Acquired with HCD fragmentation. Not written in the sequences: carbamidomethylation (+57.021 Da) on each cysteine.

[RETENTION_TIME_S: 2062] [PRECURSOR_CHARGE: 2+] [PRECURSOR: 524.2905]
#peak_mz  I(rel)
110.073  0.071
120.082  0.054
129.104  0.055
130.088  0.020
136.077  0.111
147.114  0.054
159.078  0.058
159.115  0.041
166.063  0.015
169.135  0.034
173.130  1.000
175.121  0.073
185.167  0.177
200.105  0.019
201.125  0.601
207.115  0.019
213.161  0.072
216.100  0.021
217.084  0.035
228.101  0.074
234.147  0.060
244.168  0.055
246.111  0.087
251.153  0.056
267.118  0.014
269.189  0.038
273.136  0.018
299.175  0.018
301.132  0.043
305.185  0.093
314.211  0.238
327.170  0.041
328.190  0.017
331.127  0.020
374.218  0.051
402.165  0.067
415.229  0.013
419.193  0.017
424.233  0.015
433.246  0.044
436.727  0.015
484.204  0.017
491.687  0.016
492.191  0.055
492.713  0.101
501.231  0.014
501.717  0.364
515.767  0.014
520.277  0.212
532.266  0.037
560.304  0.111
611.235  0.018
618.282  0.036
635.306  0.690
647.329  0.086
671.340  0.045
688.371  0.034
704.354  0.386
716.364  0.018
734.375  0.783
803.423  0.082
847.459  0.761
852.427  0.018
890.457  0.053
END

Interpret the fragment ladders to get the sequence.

The precursor's neutral mass is 1046.566 Da, given m/z 524.2905 and charge 2+.

y ladder as read from the C-terminus, with water plus a proton (19.018) as the base:
y1 147.114: +128.096 = K
y2 234.147: +87.033 = S
y3 305.185: +71.038 = A
y4 433.246: +128.061 = Q
y5 520.277: +87.031 = S
y6 635.306: +115.029 = D
y7 734.375: +99.069 = V
y8 847.459: +113.084 = L/I
What is left from the last y ion to MH+: 200.11 = possibly L/I + S, or T + V

b series (read from the N-terminus; start 1.007, a proton):
b2 201.125: +200.118 = possibly L/I + S, or T + V
b3 314.211: +113.086 = L/I

These steps get as far as [gap 200.118]LVDSQASK, leaving the gaps open. L = Leu or Ile.

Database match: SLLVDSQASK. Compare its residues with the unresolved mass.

- SL: calculated 200.116, observed 200.118
Whole peptide: calculated 1046.561 Da, measured 1046.566.

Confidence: secure, 99%
Peak assignments: {"129.104": "y1-18", "130.088": "y1-17", "147.114": "y1", "159.078": "int(AS)", "173.130": "a2", "185.167": "int(LV-28)", "200.105": "int(QA)", "201.125": "b2", "213.161": "int(LV)", "216.100": "int(SQ)", "234.147": "y2", "305.185": "y3", "314.211": "b3", "328.190": "int(LVD)", "331.127": "int(DSQ)", "402.165": "int(DSQA)", "415.229": "y4-18", "424.233": "y8^2", "433.246": "y4", "520.277": "y5", "618.282": "y6-17", "635.306": "y6", "716.364": "y7-18", "734.375": "y7", "847.459": "y8"}